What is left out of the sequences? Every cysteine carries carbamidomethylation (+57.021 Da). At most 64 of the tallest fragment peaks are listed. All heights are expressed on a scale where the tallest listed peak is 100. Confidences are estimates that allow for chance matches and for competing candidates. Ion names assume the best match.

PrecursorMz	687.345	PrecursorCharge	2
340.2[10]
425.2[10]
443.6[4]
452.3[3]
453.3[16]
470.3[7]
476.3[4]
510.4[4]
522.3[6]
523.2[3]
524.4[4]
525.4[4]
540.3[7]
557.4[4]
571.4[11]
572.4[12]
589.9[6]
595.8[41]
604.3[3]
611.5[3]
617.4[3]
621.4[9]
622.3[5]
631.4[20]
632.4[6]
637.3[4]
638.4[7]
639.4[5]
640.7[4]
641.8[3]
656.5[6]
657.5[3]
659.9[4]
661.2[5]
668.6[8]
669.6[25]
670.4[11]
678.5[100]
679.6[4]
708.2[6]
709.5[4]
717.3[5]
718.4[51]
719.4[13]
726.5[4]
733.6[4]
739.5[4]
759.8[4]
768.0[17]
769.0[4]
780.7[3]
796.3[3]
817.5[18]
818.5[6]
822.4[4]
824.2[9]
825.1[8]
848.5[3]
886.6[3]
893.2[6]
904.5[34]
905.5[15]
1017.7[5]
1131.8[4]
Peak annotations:
| m/z | ion |
|---|---|
| 631.4 | y(5) |
| 718.4 | y(6) +S |
| 817.5 | y(7) +V |
| 904.5 | y(8) +S |
| 1017.7 | y(9) +L |
| 470.3 | b(4) |
| 557.4 | b(5) +S |
| 656.5 | b(6) +V |
| 886.6 | y(8)-H2O |
| 340.2 | b(3)-NH3 |
| 452.3 | b(4)-H2O |
| 453.3 | b(4)-NH3 |
| 540.3 | b(5)-NH3 |
| 638.4 | b(6)-H2O |
| 726.5 | b(7)-NH3 |
| 822.4 | b(8)-H2O |
| 678.5 | precursor-H2O++ |
| 632.4 | y(5) isotope |
| 657.5 | b(6) isotope |
| 719.4 | y(6) isotope |
| 818.5 | y(7) isotope |
| 905.5 | y(8) isotope |
Putative peptide: QNNLSVSPLMDR, 99%
Modified residues: none
Chemical formula: C56H96N18O20S
Share of listed intensity explained: 54%
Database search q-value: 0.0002
Protein's organism: Chlamydomonas reinhardtii
Residues the ladder does not order: Q1-N3, P8-R12

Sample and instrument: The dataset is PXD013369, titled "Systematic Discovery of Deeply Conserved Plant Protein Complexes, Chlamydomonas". The sample was prepared from Chlamydomonas reinhardtii. The sample: run type: fraction series; strain: UTEX 2337 (cell wall-less); material: whole cells; extract: nuclear extract (CelLytic PN kit); method: size exclusion fractionation (BioSep-SEC-s4000), Orbitrap Fusion; fraction: 27. Digestion protease: trypsin. MS2 resolution: low (0.5 m/z tolerance).